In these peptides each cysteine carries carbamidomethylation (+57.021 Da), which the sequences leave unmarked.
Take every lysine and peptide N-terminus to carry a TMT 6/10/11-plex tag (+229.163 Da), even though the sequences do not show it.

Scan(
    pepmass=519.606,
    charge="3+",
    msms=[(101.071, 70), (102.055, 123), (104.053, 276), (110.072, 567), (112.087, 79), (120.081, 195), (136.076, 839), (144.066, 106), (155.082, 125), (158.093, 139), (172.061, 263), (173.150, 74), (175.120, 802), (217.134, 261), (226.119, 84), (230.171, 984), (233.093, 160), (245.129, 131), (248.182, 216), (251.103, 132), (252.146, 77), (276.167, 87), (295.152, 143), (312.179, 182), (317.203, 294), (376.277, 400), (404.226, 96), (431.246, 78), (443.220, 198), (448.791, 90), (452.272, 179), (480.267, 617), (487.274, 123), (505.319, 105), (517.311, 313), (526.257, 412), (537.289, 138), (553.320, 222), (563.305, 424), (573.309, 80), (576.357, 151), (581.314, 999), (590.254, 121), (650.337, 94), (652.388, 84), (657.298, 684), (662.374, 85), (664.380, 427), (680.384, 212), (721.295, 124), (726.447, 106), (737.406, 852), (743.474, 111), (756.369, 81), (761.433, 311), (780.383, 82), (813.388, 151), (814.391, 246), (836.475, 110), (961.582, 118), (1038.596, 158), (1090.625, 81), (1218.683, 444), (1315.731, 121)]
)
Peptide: EQYEAMAEK (0.90)
Modified residues: only the fixed ones
Calculated monoisotopic mass: 1555.7958 Da
Cleavages seen: 5 of 8
Taxon: Homo sapiens
Observed mass: 1555.796 Da
Fragment annotation: {"376.277": "y1", "505.319": "y2", "576.357": "y3", "487.274": "b2", "650.337": "b3", "101.071": "Imm-Q", "102.055": "Imm-E", "104.053": "Imm-M", "136.076": "Imm-Y", "230.171": "intact tag"}

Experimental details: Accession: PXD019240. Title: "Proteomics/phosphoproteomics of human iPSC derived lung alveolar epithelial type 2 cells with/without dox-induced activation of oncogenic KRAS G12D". Biological source: Homo sapiens. The sample: strain: iPSC line with NKX2-1 GFP and SFTPC tdTomato reporters; material: iPSC-derived alveolar epithelial type 2 cells; genotype: doxycycline-inducible KRAS G12D in AAVS1; extract: whole proteome; tmt mix: doxycycline vs vehicle. The enzyme used for digestion was trypsin. Acquisition instrument: Q Exactive HF-X. Note that fragments of known charge are reported as if singly charged.